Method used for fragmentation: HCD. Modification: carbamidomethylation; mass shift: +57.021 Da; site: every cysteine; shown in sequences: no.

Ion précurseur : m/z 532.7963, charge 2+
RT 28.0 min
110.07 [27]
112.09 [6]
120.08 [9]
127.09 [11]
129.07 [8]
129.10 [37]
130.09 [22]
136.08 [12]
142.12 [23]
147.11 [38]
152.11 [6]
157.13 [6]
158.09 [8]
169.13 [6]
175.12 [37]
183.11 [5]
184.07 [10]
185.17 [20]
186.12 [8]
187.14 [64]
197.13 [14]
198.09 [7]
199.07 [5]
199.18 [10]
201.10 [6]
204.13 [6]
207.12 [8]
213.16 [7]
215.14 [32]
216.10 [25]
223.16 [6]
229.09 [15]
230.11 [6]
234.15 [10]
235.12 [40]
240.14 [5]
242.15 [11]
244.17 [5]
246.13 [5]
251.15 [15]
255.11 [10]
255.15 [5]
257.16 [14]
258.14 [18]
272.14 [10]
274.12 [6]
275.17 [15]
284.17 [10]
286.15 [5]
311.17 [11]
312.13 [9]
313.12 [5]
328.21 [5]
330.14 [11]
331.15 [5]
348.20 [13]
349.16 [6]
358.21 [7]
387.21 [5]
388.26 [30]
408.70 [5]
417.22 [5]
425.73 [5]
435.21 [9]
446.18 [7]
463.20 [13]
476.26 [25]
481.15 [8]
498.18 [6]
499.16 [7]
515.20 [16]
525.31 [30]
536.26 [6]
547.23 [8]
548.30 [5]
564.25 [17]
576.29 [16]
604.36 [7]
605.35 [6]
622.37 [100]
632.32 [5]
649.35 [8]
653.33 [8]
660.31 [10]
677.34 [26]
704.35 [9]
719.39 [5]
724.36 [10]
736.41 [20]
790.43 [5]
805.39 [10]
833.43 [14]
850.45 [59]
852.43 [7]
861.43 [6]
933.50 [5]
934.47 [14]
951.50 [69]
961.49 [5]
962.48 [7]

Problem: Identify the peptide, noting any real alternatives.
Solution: ITNNPHLQK [99%]

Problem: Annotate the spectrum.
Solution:
* 622.37 = y5
* 951.50 = y8
* 187.14 = a2
* 850.45 = y7
* 235.12 = int(PH)
* 147.11 = y1
* 129.10 = y1-H2O
* 215.14 = b2
* 525.31 = y4
* 388.26 = y3
* 110.07 = imm(H)
* 677.34 = b6
* 476.26 = y8^2+
* 216.10 = int(TN)
* 130.09 = y1-NH3
* 736.41 = y6
* 258.14 = y2-NH3
* 229.09 = int(NN)
* 275.17 = y2
* 251.15 = int(HL)
* 934.47 = y8-NH3
* 197.13 = b2-H2O
* 257.16 = y2-H2O
* 833.43 = y7-NH3
* 348.20 = int(PHL)
* 463.20 = int(NNPH)
* 311.17 = b3-H2O
* 330.14 = int(TNN)
* 242.15 = int(LQ)
* 660.31 = b6-NH3
* 312.13 = int(TNN-H2O)
* 649.35 = a6
* 207.12 = int(PH-CO)
* 198.09 = int(TN-H2O)
* 349.16 = int(NPH)
* 201.10 = int(NN-CO)
* 605.35 = y5-NH3
* 223.16 = int(HL-CO)
* 933.50 = y8-H2O
* 719.39 = y6-NH3
* 417.22 = y7-NH3^2+
* 425.73 = y7^2+

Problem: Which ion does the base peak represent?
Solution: The peak at m/z 622.37 comes from y5, that is, the last 5 residues (PHLQK), charge 1+.

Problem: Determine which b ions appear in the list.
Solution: b2 and b6.

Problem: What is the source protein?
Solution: Metabotropic glycine receptor (GPR158, Q5T848), residues 734 to 742.